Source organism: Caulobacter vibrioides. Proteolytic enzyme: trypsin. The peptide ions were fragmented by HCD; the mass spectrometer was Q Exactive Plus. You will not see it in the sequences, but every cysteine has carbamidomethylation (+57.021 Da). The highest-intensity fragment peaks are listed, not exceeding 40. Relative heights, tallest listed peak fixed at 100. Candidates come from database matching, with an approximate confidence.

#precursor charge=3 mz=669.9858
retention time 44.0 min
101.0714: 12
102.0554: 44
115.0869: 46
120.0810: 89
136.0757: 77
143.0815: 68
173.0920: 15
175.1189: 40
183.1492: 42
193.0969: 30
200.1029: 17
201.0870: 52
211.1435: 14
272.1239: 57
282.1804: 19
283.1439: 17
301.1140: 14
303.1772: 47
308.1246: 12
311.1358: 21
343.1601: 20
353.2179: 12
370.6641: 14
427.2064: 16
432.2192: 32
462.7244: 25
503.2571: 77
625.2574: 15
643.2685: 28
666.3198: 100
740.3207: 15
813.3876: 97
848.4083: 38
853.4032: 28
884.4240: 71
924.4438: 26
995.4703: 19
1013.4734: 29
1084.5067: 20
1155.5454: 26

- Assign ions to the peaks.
  175.1189: y1, 303.1772: y3, 432.2192: y4, 503.2571: y5, 666.3198: y6, 813.3876: y7, 884.4240: y8, 1013.4734: y9, 1084.5067: y10, 1155.5454: y11, 143.0815: b2, 272.1239: b3, 343.1601: b4, 643.2685: b7, 740.3207: b8, 853.4032: b9, 924.4438: b10, 995.4703: b11, 625.2574: b7-H2O, 115.0869: a2, 173.0920: internal-AE-CO, 183.1492: internal-PI-CO, 200.1029: internal-AQ, 201.0870: internal-AE, 211.1435: internal-PI, 282.1804: internal-PIA, 301.1140: internal-QGD, 353.2179: internal-PIAA, 101.0714: Q immonium, 102.0554: E immonium, 120.0810: F immonium, 136.0757: Y immonium

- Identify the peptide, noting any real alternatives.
  1) AAEAQGDPIAAQ[+0.9840]AFYAEGAR	0.99